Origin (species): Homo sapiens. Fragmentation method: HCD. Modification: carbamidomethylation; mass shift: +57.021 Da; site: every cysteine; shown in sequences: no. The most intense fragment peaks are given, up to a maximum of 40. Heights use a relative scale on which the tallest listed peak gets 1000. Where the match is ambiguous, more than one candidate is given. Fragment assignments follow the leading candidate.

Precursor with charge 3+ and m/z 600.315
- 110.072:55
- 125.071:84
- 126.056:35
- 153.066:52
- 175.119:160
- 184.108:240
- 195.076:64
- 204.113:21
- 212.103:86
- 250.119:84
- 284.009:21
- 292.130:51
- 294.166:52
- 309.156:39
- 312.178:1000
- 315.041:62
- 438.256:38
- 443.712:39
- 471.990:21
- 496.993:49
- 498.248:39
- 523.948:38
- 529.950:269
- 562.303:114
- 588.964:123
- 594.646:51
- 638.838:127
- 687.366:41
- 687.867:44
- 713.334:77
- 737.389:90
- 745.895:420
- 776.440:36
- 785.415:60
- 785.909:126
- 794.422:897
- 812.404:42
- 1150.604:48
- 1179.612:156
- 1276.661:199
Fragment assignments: H immonium 110.072, y1 175.119, a2 184.108, b2-NH3 195.076, b2 212.103, b3-NH3 292.130, y2-H2O 294.166, b3 309.156, y2 312.178, y4 498.248, y14^3+ 529.950, y15^3+ 562.303, precursor-NH3^3+ 594.646, y6 713.334, y13-NH3^2+ 737.389, y13^2+ 745.895, y14-H2O^2+ 785.415, y14-NH3^2+ 785.909, y14^2+ 794.422, y7 812.404, y10 1150.604
Sequence: NPPPSRPLQVNTADHR, 99%
Mods: none
Molecular formula: C76H123N27O24
Calculated monoisotopic mass: 1797.9234 Da
Bond coverage: 9 of 15
Organism: Homo sapiens
Precursor neutral mass: 1797.923 Da
Order not fixed by the main ion series: P4-R6, P7-Q9, N11-T12, A13-D14